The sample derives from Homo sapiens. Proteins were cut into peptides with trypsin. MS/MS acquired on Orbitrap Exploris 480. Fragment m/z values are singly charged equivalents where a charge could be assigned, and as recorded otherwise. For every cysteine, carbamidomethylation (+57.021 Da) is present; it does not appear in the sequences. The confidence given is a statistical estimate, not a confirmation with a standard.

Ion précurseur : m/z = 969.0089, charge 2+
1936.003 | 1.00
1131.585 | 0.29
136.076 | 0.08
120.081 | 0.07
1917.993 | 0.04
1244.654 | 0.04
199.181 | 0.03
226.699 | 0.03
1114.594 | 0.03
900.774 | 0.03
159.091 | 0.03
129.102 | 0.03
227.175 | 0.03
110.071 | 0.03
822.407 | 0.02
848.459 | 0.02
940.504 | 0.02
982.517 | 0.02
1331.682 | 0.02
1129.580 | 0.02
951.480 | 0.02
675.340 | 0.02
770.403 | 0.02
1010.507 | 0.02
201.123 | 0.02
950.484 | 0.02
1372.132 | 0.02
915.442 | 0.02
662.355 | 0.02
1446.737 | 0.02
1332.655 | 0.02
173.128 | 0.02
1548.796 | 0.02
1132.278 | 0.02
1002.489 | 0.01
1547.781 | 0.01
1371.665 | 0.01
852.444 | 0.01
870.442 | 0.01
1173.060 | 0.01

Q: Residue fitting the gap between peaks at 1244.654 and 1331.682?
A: For a gap of 87.028, the match is serine (S), with residue mass 87.032.

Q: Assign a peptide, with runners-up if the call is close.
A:
* LLYTDSLPWSVLECIK (confidence 99%)

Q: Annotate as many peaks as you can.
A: 129.102 -> y1-H2O+, 136.076 -> Y immonium, 159.091 -> W immonium, 199.181 -> a2+, 227.175 -> b2+, 662.355 -> y5+, 675.340 -> b6-H2O+, 848.459 -> y7+, 1131.585 -> y9+, 1244.654 -> y10+, 1331.682 -> y11+, 1446.737 -> y12+, 1547.781 -> y13+, 1548.796 -> y13+ M+1

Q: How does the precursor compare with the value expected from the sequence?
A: The m/z calculates to 969.0081, so the error is +0.9 ppm.

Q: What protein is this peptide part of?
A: Pre-mRNA-splicing factor CWC22 homolog (CWC22, Q9HCG8), residues 554 to 569.

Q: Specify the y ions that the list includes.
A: y5, y7, y9, y10, y11, y12 and y13.